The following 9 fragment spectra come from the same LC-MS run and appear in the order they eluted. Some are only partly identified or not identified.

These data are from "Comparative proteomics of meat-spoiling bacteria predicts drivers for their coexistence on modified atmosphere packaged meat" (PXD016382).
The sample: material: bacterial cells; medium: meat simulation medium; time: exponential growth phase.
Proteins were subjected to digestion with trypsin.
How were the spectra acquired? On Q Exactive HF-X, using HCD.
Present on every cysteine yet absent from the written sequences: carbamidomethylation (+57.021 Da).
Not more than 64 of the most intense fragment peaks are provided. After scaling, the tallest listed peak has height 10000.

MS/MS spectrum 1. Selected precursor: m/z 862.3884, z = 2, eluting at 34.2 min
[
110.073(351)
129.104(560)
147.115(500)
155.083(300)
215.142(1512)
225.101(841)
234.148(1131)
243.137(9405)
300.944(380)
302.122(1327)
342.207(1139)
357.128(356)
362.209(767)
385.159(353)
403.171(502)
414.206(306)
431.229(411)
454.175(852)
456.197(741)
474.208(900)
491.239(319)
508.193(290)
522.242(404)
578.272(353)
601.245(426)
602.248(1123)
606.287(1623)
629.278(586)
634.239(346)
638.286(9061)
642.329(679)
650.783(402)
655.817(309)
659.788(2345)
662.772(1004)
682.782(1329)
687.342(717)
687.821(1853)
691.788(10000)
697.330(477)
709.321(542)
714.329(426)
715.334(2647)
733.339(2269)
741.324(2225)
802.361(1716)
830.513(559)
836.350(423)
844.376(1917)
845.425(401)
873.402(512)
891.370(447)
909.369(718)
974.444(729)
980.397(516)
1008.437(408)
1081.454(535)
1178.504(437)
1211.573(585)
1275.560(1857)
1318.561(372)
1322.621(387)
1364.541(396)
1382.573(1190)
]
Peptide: LEVPGM[Oxidation]TACP[Oxidation]NCGASK
ID confidence: weak
Other candidates: LEVP[Oxidation]GM[Oxidation]TACPNCGASK (very weak)
Localization is not certain.
Fragment matches (top candidate): 147.115 = y1 | 234.148 = y2 | 362.209 = y4 | 522.242 = y5 | 909.369 = y8 | 1081.454 = y10 | 1382.573 = y13 | 691.788 = y13^2+ | 741.324 = y14^2+ | 243.137 = b2 | 342.207 = b3 | 129.104 = y1-H2O | 659.788 = y13-CH4SO^2+ | 682.782 = y13-H2O^2+ | 709.321 = y14-CH4SO^2+ | 215.142 = a2 | 155.083 = internal-PG | 302.122 = internal-PGM[Oxidation] | 403.171 = internal-PGM[Oxidation]T | 474.208 = internal-PGM[Oxidation]TA | 634.239 = internal-PGM[Oxidation]TAC

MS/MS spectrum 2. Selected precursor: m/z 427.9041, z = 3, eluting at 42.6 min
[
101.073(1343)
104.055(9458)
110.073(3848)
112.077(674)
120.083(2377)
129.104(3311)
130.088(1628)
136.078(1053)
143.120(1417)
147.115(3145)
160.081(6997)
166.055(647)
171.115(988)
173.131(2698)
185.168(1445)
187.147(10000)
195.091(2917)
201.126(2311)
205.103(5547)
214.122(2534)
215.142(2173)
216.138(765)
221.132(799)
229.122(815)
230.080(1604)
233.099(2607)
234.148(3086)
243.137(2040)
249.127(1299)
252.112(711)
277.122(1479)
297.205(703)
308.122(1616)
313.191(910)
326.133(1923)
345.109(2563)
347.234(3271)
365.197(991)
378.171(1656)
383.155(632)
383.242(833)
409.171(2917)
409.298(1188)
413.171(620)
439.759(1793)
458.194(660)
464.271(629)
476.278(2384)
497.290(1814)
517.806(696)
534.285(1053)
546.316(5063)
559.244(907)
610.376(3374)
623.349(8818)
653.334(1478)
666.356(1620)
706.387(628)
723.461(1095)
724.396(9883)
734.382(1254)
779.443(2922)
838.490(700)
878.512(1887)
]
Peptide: TLDNDILNHVK
ID confidence: very strong
Other candidates: n/a
Mods: none; Mass error: +14.0 ppm; Share of listed intensity explained: 26%; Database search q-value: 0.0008; Taxon: Brochothrix thermosphacta; Cleavage: one end was not made by the enzyme
Fragment matches: 147.115 = y1 | 383.242 = y3 | 497.290 = y4 | 610.376 = y5 | 723.461 = y6 | 838.490 = y7 | 534.285 = y9^2+ | 215.142 = b2 | 559.244 = b5 | 129.104 = y1-H2O | 130.088 = y1-NH3 | 187.147 = a2 | 345.109 = internal-DND | 365.197 = internal-LNH | 458.194 = internal-LDND | 464.271 = internal-LNHV | 110.073 = H immonium

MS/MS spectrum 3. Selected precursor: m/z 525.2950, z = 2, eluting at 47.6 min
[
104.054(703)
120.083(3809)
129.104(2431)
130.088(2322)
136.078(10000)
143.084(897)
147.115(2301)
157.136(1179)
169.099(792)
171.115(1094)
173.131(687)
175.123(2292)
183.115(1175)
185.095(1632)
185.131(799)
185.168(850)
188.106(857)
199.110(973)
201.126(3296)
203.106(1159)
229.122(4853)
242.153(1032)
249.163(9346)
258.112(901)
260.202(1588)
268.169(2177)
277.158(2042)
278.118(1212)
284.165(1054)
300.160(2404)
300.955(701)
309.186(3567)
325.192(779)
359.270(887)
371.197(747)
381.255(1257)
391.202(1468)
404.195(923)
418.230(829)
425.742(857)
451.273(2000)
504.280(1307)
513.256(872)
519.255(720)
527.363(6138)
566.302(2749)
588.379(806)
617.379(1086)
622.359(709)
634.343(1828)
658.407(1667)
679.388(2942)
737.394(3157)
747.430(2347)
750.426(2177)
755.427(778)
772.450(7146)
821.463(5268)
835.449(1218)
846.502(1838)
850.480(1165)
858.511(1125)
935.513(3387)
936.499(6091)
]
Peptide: IDAAIDYLR
ID confidence: very strong
Other candidates: n/a
Mods: none; Mass error: +19.2 ppm; Share of listed intensity explained: 34%; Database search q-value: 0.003; Taxon: Brochothrix thermosphacta; Cleavage: one end was not made by the enzyme
Fragment matches: 175.123 = y1 | 451.273 = y3 | 566.302 = y4 | 679.388 = y5 | 750.426 = y6 | 821.463 = y7 | 936.499 = y8 | 229.122 = b2 | 300.160 = b3 | 371.197 = b4 | 201.126 = a2 | 258.112 = internal-DAA | 136.078 = Y immonium

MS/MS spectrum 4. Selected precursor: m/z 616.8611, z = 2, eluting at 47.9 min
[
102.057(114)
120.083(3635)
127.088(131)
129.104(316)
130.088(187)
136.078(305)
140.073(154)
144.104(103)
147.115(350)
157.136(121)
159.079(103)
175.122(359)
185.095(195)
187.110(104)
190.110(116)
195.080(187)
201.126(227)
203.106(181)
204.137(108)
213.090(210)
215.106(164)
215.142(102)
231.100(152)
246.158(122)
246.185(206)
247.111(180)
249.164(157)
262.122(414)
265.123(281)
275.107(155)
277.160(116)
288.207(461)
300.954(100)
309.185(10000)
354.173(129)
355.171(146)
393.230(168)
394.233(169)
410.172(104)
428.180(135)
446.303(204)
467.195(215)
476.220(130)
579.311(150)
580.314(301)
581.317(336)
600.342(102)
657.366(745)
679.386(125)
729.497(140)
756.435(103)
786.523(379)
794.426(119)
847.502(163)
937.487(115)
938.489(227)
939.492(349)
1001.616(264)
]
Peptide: ETGGTGLGLSIVK with an M+1 precursor
ID confidence: strong
Other candidates: n/a
Mods: none; Share of listed intensity explained: 11%; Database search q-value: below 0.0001; Taxon: Brochothrix thermosphacta
Fragment matches: 147.115 = y1 | 246.185 = y2 | 446.303 = y4 | 729.497 = y7 | 786.523 = y8 | 1001.616 = y11 | 231.100 = b2 | 129.104 = y1-H2O | 130.088 = y1-NH3 | 213.090 = b2-H2O | 428.180 = b5-H2O | 102.057 = a1 | 203.106 = a2

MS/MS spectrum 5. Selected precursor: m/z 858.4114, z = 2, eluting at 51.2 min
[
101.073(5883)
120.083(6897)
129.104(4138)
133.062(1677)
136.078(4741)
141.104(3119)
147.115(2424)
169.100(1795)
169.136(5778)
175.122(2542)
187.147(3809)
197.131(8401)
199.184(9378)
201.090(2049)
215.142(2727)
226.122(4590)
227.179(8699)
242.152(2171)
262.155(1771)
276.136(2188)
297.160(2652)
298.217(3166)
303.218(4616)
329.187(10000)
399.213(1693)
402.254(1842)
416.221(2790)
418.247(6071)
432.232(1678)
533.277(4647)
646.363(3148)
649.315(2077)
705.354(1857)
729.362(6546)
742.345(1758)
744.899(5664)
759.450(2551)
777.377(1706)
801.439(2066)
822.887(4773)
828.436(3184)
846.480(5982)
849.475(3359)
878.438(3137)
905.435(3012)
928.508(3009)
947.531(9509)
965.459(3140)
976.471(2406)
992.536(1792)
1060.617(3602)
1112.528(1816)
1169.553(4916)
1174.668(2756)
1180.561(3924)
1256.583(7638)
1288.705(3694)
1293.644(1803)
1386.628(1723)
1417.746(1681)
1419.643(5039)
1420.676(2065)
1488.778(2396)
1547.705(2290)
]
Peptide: APQYSGFSTQSYHSR
ID confidence: strong
Other candidates: n/a
Mods: none; Mass error: +22.3 ppm; Share of listed intensity explained: 27%; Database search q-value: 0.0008; Taxon: Brochothrix thermosphacta; Cleavage: one end was not made by the enzyme
Fragment matches: 175.122 = y1 | 262.155 = y2 | 399.213 = y3 | 649.315 = y5 | 777.377 = y6 | 965.459 = y8 | 1112.528 = y9 | 1169.553 = y10 | 1256.583 = y11 | 1419.643 = y12 | 1547.705 = y13 | 822.887 = y14^2+ | 169.100 = b2 | 297.160 = b3 | 141.104 = a2 | 101.073 = Q immonium | 120.083 = F immonium | 136.078 = Y immonium

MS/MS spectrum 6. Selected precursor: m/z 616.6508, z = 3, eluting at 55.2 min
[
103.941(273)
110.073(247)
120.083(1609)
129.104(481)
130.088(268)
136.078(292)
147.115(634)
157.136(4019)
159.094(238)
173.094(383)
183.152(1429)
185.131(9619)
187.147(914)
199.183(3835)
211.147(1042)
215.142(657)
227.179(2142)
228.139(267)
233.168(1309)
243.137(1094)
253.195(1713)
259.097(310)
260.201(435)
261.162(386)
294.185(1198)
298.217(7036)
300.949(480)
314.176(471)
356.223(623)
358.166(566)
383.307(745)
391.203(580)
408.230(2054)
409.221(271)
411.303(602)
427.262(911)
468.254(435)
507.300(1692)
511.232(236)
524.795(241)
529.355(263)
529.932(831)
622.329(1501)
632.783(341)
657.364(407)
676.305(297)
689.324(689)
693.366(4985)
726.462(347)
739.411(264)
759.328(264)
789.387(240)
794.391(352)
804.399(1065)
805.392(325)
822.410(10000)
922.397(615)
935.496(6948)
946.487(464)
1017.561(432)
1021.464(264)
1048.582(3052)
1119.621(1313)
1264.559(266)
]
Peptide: LFPIINEVYN[Deamidated]NHSMR
ID confidence: very weak
Other candidates: LFPIINEVYNN[Deamidated]HSMR (very weak)
Localization is not certain.
Fragment matches (top candidate): 759.328 = y6 | 922.397 = y7 | 1021.464 = y8 | 511.232 = y8^2+ | 1264.559 = y10 | 632.783 = y10^2+ | 689.324 = y11^2+ | 794.391 = y13^2+ | 529.932 = y13^3+ | 261.162 = b2 | 233.168 = a2 | 110.073 = H immonium | 120.083 = F immonium | 136.078 = Y immonium

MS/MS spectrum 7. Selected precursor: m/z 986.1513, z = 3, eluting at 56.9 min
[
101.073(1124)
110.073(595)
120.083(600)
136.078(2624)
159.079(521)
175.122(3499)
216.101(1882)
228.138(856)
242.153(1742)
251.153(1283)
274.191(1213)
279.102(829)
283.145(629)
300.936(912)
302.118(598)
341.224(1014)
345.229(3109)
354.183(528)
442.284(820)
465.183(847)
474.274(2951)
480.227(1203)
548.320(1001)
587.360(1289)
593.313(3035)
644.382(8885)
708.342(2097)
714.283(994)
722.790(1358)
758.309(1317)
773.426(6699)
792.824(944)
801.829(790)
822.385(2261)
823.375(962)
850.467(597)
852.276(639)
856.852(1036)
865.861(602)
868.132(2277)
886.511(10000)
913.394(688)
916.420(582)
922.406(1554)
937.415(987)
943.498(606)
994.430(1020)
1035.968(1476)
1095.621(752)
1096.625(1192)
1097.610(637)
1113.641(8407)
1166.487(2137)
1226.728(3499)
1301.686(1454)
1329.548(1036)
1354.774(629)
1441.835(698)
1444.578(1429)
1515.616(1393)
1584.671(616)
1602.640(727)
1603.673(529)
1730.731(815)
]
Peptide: HLNDIDNN[Deamidated]GGDYDASQIQVLEGLEAVR
ID confidence: strong
Other candidates: HLNDIDN[Deamidated]NGGDYDASQIQVLEGLEAVR (very weak)
Localization is not certain.
Mods: deamidation on N8; Mass error: +16.0 ppm; Share of listed intensity explained: 85%; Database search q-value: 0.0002; Taxon: Brochothrix thermosphacta
Fragment matches (top candidate): 175.122 = y1 | 274.191 = y2 | 345.229 = y3 | 474.274 = y4 | 587.360 = y5 | 644.382 = y6 | 773.426 = y7 | 886.511 = y8 | 1113.641 = y10 | 1226.728 = y11 | 251.153 = b2 | 480.227 = b4 | 593.313 = b5 | 708.342 = b6 | 822.385 = b7 | 937.415 = b8 | 994.430 = b9 | 1166.487 = b11 | 1329.548 = b12 | 1444.578 = b13 | 722.790 = b13^2+ | 1515.616 = b14 | 758.309 = b14^2+ | 1602.640 = b15 | 801.829 = b15^2+ | 865.861 = b16^2+ | 922.406 = b17^2+ | 1035.968 = b19^2+ | 1095.621 = y10-H2O | 1096.625 = y10-NH3 | 548.320 = y10-H2O^2+ | 714.283 = b13-NH3^2+ | 792.824 = b15-H2O^2+ | 856.852 = b16-H2O^2+ | 913.394 = b17-H2O^2+ | 159.079 = internal-AS | 216.101 = internal-SQ | 228.138 = internal-LN | 242.153 = internal-QI | 279.102 = internal-DY | 341.224 = internal-IQV | 101.073 = Q immonium | 110.073 = H immonium | 136.078 = Y immonium

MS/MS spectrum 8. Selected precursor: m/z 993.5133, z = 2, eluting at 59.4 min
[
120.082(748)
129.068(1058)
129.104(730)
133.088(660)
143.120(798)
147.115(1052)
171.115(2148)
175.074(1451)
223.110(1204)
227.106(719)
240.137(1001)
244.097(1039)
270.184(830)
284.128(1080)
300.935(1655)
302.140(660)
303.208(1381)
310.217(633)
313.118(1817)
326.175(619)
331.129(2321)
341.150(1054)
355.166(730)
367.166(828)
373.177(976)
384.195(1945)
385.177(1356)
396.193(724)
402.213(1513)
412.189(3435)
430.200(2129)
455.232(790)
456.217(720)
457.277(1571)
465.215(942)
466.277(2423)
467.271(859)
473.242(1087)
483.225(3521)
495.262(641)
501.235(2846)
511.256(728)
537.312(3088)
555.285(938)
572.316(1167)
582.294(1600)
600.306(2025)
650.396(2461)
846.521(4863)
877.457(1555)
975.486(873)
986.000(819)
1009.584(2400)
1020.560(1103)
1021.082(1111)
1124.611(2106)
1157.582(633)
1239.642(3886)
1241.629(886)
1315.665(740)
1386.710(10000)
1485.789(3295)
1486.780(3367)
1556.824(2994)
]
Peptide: AGN[Deamidated]SVAVFDDYPVLAYGVK
ID confidence: very strong
Other candidates: n/a
Mods: deamidation on N3; Mass error: +17.0 ppm; Share of listed intensity explained: 71%; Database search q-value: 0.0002; Taxon: Brochothrix thermosphacta
Fragment matches: 147.115 = y1 | 303.208 = y3 | 466.277 = y4 | 537.312 = y5 | 650.396 = y6 | 846.521 = y8 | 1009.584 = y9 | 1124.611 = y10 | 1239.642 = y11 | 1386.710 = y12 | 1485.789 = y13 | 1556.824 = y14 | 129.068 = b2 | 244.097 = b3 | 331.129 = b4 | 430.200 = b5 | 501.235 = b6 | 600.306 = b7 | 129.104 = y1-H2O | 313.118 = b4-H2O | 412.189 = b5-H2O | 483.225 = b6-H2O | 582.294 = b7-H2O | 473.242 = a6 | 572.316 = a7 | 143.120 = internal-VA-CO | 171.115 = internal-VA | 270.184 = internal-VAV | 284.128 = internal-N[Deamidated]SV-H2O | 302.140 = internal-N[Deamidated]SV | 310.217 = internal-PVL | 373.177 = internal-N[Deamidated]SVA | 120.082 = F immonium | 1486.780 = y13 isotope

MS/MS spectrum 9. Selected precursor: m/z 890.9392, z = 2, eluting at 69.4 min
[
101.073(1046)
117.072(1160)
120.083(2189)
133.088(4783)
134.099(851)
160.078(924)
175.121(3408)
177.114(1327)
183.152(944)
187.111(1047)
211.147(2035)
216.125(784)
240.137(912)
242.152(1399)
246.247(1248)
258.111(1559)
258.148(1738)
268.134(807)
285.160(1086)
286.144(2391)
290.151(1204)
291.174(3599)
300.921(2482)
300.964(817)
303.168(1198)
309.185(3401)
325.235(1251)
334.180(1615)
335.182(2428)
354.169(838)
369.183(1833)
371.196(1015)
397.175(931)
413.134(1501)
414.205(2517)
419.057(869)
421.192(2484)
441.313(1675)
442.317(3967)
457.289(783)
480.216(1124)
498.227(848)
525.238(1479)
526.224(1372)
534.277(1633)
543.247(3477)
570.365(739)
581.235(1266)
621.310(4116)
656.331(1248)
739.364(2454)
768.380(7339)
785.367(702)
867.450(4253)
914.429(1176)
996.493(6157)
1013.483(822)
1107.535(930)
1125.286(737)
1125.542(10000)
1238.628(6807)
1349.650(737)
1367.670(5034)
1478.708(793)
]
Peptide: N[Deamidated]GLQELEEVFSLMDR
ID confidence: very strong
Other candidates: n/a
Mods: deamidation on N1; Mass error: +16.2 ppm; Share of listed intensity explained: 64%; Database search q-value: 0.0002
Fragment matches: 175.121 = y1 | 290.151 = y2 | 421.192 = y3 | 534.277 = y4 | 621.310 = y5 | 768.380 = y6 | 867.450 = y7 | 996.493 = y8 | 1125.542 = y9 | 1238.628 = y10 | 1367.670 = y11 | 286.144 = b3 | 414.205 = b4 | 543.247 = b5 | 656.331 = b6 | 785.367 = b7 | 914.429 = b8 | 1013.483 = b9 | 1107.535 = y9-H2O | 1349.650 = y11-H2O | 1478.708 = y12-NH3 | 739.364 = y12-H2O^2+ | 268.134 = b3-H2O | 397.175 = b4-NH3 | 525.238 = b5-H2O | 526.224 = b5-NH3 | 258.148 = a3 | 242.152 = internal-LQ | 258.111 = internal-QE | 334.180 = internal-VFS | 371.196 = internal-LQE | 101.073 = Q immonium | 120.083 = F immonium